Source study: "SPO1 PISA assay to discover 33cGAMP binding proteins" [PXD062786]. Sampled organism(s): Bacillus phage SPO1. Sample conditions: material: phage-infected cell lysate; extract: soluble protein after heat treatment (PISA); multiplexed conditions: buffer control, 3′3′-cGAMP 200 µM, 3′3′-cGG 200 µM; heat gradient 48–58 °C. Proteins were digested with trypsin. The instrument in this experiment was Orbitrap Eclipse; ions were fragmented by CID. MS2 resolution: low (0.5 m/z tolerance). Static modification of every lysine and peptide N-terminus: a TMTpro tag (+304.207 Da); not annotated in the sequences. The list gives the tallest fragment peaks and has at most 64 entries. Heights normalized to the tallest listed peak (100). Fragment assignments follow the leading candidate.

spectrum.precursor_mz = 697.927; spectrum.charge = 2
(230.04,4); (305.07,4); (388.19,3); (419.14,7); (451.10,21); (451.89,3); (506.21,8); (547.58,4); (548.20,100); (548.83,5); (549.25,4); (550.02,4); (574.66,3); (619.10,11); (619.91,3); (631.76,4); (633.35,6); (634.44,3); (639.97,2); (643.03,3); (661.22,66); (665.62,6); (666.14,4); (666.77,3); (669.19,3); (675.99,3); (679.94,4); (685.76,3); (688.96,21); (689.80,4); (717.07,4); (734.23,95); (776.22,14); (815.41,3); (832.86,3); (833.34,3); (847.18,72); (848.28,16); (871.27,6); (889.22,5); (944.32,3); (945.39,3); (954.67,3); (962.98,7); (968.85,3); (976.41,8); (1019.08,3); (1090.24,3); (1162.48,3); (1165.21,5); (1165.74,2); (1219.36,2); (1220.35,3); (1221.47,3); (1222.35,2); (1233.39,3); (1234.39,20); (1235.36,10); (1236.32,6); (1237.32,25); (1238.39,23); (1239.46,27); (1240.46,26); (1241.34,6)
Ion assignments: 419.14: b1, 451.10: y1, 506.21: b2, 548.20: y2, 619.10: b3, 619.91: b3 isotope, 661.22: y3, 688.96: p-18^2, 734.23: b4, 776.22: y4, 847.18: b5, 848.28: b5 isotope, 944.32: b6, 976.41: y6
Peptide candidates:
- NSLDIPK	secure, 99%
Modified residues: only the fixed ones
Chemical formula: C50[13C]14H109N11[15N]4O18
Monoisotopic mass: 1393.8426 Da
Explained intensity: 60%
Bond coverage: 6 of 6
Order not shown by the fragments: none